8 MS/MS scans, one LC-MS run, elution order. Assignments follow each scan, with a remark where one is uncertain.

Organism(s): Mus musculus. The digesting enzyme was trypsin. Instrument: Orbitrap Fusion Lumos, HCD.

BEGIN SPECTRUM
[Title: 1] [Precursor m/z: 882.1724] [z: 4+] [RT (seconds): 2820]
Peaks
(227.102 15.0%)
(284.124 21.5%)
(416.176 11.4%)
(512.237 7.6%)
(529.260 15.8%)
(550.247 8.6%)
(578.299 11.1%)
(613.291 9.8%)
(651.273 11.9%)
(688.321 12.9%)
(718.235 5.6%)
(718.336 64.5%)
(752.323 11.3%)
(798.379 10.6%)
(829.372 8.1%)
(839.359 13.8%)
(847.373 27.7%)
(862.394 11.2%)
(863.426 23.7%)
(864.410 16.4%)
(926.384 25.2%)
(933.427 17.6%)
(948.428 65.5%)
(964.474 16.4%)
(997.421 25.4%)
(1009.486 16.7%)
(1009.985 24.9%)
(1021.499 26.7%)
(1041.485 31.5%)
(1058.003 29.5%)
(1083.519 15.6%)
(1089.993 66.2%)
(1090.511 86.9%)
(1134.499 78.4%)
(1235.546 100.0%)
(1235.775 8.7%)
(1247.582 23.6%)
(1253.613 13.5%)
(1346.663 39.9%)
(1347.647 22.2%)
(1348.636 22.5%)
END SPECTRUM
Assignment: KTQTTTMATGPEVPPPWKQEGYVASSTEAEM(+15.99)R at M+1 (good)
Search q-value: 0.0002
Assigned peaks:
GPE internal 284.124
y5 651.273
y6-64 688.321
y6 752.323
y7 839.359
b8 863.426
y8 926.384
y9-64 933.427
b9 964.474
y9 997.421
y18-64^2+ 1009.486
y18-64^2+ isotope 1009.985
b10 1021.499
y18^2+ 1041.485
y19-64^2+ 1058.003
y19^2+ 1089.993
b12 1247.582
b13 1346.663

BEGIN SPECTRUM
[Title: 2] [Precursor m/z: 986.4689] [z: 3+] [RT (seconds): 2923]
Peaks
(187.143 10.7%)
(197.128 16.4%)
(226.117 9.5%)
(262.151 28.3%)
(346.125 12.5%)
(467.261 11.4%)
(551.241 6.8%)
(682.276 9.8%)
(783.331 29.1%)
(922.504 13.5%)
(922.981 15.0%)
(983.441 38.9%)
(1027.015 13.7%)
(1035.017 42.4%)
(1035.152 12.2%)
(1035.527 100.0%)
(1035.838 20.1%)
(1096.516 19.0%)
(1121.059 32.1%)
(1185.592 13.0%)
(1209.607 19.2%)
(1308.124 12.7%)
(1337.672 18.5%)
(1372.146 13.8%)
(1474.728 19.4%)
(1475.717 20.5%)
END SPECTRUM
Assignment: LTEDEEGNPQLQQHQLITVTMSSDSR at M+1 (tentative) or LTEDEEGN(+0.98)PQLQQHQLITVTMSSDSR (speculative) or LTEDEEGNPQ(+0.98)LQQHQLITVTMSSDSR (speculative) or LTEDEEGNPQLQ(+0.98)QHQLITVTMSSDSR (speculative)
Assigned peaks, taking the likeliest candidate:
a2 187.143
b2-18 197.128
PQ internal 226.117
y2 262.151
TED internal 346.125
PQLQ internal 467.261
y5 551.241
y6 682.276
y7 783.331
y9 983.441
y18^2+ 1035.017
y18^2+ isotope 1035.527
y10 1096.516
y11 1209.607
y12 1337.672
y13 1474.728

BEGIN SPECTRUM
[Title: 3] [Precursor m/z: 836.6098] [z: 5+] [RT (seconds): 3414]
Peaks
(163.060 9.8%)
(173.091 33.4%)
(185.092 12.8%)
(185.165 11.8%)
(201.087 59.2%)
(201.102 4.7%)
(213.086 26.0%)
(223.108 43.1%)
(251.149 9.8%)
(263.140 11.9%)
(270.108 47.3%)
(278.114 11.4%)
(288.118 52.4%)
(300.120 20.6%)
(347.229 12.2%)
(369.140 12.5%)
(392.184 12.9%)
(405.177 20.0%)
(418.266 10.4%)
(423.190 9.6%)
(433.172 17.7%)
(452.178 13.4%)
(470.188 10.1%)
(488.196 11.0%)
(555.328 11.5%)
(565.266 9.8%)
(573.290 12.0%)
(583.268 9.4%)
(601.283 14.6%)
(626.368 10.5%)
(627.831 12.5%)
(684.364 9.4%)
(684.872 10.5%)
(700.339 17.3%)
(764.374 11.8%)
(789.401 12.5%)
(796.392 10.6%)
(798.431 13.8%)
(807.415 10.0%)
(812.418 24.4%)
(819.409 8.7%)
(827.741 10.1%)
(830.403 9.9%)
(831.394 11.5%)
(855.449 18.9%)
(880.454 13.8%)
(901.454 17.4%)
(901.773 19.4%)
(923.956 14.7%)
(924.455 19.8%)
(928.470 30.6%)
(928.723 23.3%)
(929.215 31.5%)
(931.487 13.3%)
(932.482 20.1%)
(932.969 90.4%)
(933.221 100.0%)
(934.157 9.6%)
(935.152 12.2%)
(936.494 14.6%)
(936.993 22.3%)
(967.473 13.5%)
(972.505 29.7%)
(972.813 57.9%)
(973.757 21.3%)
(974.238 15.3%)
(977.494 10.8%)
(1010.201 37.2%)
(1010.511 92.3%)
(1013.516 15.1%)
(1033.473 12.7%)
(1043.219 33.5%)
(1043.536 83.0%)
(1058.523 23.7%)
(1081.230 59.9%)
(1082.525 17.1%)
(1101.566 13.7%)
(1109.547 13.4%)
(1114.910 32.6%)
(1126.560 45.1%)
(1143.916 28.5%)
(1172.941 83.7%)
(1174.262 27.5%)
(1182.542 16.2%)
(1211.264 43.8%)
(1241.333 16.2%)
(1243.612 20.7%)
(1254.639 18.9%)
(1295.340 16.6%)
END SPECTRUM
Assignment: AESYPDSSTLVIDVAERDDSGVYNINLKNEAGEAHASIK at M+1 (fair) or AESYPDSSTLVIDVAERDDSGVYNIN(+0.98)LKNEAGEAHASIK (speculative)
A deamidated peptide is hard to tell from a heavier isotope of the unmodified one.
Assigned peaks, taking the likeliest candidate:
a2 173.091
b2 201.087
b3-18 270.108
b3 288.118
y3 347.229
y4 418.266
b4-18 433.172
y5 555.328
y6 626.368
y12^2+ 627.831
y13^2+ 684.364
y13^2+ isotope 684.872
y37^5+ 796.392
y8 812.418
y17^2+ 936.494
y17^2+ isotope 936.993
y18-17^2+ 977.494
y11 1126.560
y12 1254.639

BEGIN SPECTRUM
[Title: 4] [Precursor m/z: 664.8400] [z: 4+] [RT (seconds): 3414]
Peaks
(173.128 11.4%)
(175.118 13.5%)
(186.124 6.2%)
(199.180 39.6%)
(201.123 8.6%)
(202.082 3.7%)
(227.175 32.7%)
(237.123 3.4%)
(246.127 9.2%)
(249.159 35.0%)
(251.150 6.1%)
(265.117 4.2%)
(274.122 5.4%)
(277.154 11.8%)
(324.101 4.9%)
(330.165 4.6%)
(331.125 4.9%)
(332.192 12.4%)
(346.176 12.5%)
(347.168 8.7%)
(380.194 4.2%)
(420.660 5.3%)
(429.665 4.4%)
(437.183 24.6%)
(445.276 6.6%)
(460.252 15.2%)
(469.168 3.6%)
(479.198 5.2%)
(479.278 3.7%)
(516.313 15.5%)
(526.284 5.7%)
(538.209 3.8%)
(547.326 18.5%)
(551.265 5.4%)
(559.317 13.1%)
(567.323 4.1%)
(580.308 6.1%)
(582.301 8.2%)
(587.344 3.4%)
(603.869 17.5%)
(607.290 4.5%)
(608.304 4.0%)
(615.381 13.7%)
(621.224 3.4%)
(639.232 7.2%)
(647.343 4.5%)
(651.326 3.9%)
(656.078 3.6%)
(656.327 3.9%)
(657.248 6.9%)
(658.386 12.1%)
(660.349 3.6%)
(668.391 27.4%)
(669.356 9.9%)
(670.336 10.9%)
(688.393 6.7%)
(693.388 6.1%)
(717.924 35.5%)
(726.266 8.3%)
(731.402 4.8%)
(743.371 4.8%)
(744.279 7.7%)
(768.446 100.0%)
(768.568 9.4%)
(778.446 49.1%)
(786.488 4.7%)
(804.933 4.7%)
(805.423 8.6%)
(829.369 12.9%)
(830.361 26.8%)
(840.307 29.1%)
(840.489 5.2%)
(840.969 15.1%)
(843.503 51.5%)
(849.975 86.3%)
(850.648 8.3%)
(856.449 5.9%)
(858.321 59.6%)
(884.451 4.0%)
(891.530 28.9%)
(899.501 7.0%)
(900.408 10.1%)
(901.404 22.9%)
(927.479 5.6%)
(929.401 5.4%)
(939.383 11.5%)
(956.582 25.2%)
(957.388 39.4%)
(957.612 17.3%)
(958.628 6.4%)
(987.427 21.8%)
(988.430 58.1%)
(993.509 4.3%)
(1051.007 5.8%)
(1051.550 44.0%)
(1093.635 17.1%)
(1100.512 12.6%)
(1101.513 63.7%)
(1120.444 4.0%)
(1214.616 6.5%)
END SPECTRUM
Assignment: ESHDSTSNVYTVELHIGKVVLGDR at M+1 (firm)
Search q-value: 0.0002
Assigned peaks:
TV-28 internal 173.128
y1 175.118
GK internal 186.124
TV internal 201.123
SN internal 202.082
YT-28 internal 237.123
LH internal 251.150
YT internal 265.117
TVE internal 330.165
y3 347.168
ELH internal 380.194
b8-18^2+ 420.660
b8^2+ 429.665
y4 460.252
b4 469.168
b9^2+ 479.198
y10^2+ 547.326
y5 559.317
y11^2+ 603.869
b6-18 639.232
b6 657.248
y6 658.386
y12^2+ 668.391
y13^2+ 717.924
b7-18 726.266
b7 744.279
y14^2+ 768.446
y7 786.488
b8-18 840.307
y15-18^2+ 840.969
y8 843.503
y15^2+ 849.975
b8 858.321
y16^2+ 899.501
b9-18 939.383
y9 956.582
b9 957.388
y10 1093.635
b10 1120.444

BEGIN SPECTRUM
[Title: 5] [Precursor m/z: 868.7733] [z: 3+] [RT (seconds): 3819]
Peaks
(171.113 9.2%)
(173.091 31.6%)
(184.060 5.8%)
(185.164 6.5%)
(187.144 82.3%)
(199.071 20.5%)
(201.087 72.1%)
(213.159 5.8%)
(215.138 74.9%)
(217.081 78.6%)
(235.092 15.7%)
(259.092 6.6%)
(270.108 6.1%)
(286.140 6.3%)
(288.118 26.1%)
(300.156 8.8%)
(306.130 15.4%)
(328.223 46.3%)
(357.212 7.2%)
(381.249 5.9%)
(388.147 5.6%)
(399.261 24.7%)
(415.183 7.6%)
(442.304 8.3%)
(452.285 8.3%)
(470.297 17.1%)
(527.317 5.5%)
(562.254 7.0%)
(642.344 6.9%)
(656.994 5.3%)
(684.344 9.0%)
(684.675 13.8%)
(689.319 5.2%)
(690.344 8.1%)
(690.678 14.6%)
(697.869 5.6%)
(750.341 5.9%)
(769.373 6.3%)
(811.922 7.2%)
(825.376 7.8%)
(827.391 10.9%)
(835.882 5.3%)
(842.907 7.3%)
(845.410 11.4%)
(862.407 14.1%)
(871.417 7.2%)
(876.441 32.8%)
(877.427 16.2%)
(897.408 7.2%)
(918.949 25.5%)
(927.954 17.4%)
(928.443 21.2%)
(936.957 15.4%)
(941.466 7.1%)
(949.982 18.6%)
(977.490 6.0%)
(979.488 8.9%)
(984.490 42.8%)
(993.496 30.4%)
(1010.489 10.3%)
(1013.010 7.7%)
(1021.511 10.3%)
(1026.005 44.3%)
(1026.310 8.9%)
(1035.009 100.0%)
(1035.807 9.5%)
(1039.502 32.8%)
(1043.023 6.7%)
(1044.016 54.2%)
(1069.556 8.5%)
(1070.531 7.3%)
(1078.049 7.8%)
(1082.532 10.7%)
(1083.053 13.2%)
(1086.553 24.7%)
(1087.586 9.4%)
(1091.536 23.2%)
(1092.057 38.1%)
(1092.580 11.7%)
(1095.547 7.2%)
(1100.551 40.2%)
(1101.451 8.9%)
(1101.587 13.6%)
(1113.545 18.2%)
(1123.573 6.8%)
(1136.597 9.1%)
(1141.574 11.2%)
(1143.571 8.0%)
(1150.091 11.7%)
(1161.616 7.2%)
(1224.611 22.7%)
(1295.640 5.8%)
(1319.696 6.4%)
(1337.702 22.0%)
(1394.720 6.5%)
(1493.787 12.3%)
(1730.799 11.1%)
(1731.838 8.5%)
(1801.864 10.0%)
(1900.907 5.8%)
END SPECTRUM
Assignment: TLLAAGDKD(-18.01)GDGKIGVEEFSTLVAES (tentative) or TLLAAGDKDGD(-18.01)GKIGVEEFSTLVAES (tentative)
Localization is not certain.
Assigned peaks, taking the likeliest candidate:
IG internal 171.113
AE-28 internal 173.091
LV-28 internal 185.164
a2 187.144
AE internal 201.087
LV internal 213.159
b2 215.138
y2-18 217.081
y2 235.092
EE internal 259.092
GVE internal 286.140
y3-18 288.118
VAE internal 300.156
y3 306.130
b3 328.223
b4-18 381.249
b4 399.261
GVEE internal 415.183
a5 442.304
b5-18 452.285
b5 470.297
b6 527.317
b7 642.344
b15^2+ 697.869
b17^2+ 811.922
b18^2+ 876.441
b19-17^2+ 941.466
b19^2+ 949.982
b20-18^2+ 984.490
b20^2+ 993.496
b21-18^2+ 1035.009
b11 1039.502
b21^2+ 1044.016
b22^2+ 1100.551
b23-17^2+ 1141.574
b23^2+ 1150.091
b13 1224.611
b14-18 1319.696
b14 1337.702
b15 1394.720
b16 1493.787

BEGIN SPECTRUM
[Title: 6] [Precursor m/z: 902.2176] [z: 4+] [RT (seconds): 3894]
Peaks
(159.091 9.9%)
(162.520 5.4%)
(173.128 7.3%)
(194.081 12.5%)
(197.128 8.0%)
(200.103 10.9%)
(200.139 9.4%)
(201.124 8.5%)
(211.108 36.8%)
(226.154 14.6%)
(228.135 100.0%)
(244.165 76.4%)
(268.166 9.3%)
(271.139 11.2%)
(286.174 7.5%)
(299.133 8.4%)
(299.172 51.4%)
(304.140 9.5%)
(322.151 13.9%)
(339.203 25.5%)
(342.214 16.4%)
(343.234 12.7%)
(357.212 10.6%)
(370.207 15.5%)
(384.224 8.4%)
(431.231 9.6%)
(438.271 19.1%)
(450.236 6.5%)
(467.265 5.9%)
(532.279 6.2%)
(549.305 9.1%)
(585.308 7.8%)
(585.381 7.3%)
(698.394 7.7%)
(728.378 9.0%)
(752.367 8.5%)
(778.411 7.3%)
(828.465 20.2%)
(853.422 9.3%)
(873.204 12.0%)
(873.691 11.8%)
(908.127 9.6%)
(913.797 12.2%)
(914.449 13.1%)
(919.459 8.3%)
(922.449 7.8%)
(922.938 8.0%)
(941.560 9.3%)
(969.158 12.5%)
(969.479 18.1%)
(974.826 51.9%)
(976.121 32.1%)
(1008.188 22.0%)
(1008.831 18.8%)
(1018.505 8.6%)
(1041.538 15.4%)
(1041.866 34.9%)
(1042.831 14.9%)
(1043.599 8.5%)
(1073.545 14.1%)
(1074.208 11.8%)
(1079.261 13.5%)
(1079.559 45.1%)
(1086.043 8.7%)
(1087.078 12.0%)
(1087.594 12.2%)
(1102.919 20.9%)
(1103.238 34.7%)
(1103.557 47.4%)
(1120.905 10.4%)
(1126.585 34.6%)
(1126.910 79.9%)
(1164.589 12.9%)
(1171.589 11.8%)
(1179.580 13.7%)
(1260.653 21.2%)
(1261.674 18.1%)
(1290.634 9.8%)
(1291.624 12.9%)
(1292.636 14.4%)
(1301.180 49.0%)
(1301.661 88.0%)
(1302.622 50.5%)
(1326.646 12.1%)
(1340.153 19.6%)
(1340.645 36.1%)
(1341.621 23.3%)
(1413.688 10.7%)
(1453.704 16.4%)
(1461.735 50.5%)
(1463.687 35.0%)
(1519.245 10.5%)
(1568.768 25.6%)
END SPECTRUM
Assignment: VQAALTVPSHPYGITLLNC(+57.02)DGHSMTLGWK(+114.04)VPK at M+1 (good)
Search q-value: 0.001
Assigned peaks:
imm. W 159.091
a2 200.139
b2-17 211.108
y2-18 226.154
b2 228.135
y2 244.165
ALT-18 internal 268.166
QAA internal 271.139
ALT internal 286.174
b3 299.172
PSH-18 internal 304.140
PSH internal 322.151
a4 342.214
y3 343.234
AALT internal 357.212
b4 370.207
QAAL internal 384.224
PYGI internal 431.231
PYGIT internal 532.279
y4 585.381
y6 828.465
y15^2+ 922.449
y7 941.560
y25^3+ 974.826
y27^3+ 1041.538
y27^3+ isotope 1041.866
y18^2+ 1086.043
y30^3+ 1126.585
y30^3+ isotope 1126.910
b22-17^2+ 1164.589
y10 1260.653
y22-17^2+ 1292.636
y25^2+ 1461.735

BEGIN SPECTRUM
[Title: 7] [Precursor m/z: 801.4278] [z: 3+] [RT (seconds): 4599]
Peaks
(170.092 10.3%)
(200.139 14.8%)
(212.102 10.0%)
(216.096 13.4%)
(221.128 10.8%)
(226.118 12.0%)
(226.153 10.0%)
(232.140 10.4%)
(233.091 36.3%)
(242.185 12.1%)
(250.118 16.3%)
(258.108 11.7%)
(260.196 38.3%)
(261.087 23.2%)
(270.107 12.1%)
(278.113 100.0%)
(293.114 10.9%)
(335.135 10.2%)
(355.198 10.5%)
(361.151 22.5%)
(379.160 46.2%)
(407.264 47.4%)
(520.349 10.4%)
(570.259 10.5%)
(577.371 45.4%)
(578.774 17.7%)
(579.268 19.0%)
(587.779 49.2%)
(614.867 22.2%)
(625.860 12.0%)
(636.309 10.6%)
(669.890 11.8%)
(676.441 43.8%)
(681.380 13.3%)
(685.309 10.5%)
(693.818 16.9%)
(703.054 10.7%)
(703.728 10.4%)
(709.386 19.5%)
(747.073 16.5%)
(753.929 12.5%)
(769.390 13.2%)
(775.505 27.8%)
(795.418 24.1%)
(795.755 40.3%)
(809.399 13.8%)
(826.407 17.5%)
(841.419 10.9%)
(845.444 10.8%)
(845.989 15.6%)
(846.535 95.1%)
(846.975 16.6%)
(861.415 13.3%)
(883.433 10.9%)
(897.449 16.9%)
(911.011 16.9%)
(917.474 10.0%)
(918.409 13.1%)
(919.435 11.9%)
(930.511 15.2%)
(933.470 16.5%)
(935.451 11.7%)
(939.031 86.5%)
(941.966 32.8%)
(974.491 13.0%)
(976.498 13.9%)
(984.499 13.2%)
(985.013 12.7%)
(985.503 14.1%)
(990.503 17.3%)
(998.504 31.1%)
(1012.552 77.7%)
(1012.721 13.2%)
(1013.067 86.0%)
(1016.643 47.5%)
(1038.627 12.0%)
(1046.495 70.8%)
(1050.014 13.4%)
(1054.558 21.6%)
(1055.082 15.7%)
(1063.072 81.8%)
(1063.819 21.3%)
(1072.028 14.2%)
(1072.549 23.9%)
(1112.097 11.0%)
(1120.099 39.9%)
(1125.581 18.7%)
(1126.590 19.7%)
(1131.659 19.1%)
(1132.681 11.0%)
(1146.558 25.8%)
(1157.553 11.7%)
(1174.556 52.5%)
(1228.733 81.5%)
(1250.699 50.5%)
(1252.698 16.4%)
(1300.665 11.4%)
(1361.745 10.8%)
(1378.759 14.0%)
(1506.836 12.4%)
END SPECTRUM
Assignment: unidentified

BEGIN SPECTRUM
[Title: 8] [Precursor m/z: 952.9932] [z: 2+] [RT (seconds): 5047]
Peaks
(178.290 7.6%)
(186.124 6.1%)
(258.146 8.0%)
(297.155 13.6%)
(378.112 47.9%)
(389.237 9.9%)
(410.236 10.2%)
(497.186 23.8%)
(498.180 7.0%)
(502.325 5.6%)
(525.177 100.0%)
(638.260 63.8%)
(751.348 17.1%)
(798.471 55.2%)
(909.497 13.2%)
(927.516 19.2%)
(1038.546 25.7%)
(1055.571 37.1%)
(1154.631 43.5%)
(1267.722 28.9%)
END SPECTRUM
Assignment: C(+39.99)YAFLLVQEPAQIIEK (fair)
Assigned peaks:
y2-18 258.146
PAQ internal 297.155
b3 378.112
y3 389.237
PAQI internal 410.236
a4 497.186
y4 502.325
b4 525.177
b5 638.260
b6 751.348
y7 798.471
y8-18 909.497
y8 927.516
y9-17 1038.546
y9 1055.571
y10 1154.631
y11 1267.722